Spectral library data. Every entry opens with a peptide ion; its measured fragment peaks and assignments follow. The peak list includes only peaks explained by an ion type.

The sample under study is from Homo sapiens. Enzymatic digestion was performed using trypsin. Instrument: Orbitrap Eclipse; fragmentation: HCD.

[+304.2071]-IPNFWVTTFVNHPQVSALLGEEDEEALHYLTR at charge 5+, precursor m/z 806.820
110.07 11 immonium H
120.08 46 immonium F
159.08 4 int(SA)
159.09 98 immonium W
175.12 8 y1
185.09 4 int(TT-H2O)
187.07 4 int(GE)
201.12 3 int(VT)
203.10 3 int(TT)
212.10 9 int(PN)
226.12 11 int(PQ)
245.08 4 int(ED)
252.11 3 int(NH)
276.17 5 y2
301.13 4 int(HY)
305.21 10 whole tag
325.19 5 int(PQV)
345.19 6 y5²⁺
356.11 3 int(EED-H2O)
359.17 3 int(PNF)
374.12 3 int(EED)
389.25 9 y3
390.30 21 a1
414.21 4 int(LHY)
418.30 100 b1
552.31 21 y4
596.34 3 int(PQVSAL)
601.40 3 a3
629.39 58 b3
672.35 7 y5-NH3
689.37 26 y5
748.47 16 a4
776.46 60 b4
802.46 13 y6
873.49 18 y7
962.54 5 b5
1002.54 12 y8
1113.57 3 y9-H2O
1131.58 11 y9
1246.60 12 y10
1357.63 3 y11-H2O
1375.65 9 y11
1504.69 4 y12
1561.71 16 y13
1562.71 16 y13 isotope
1674.79 4 y14
Posterior probability: 0.99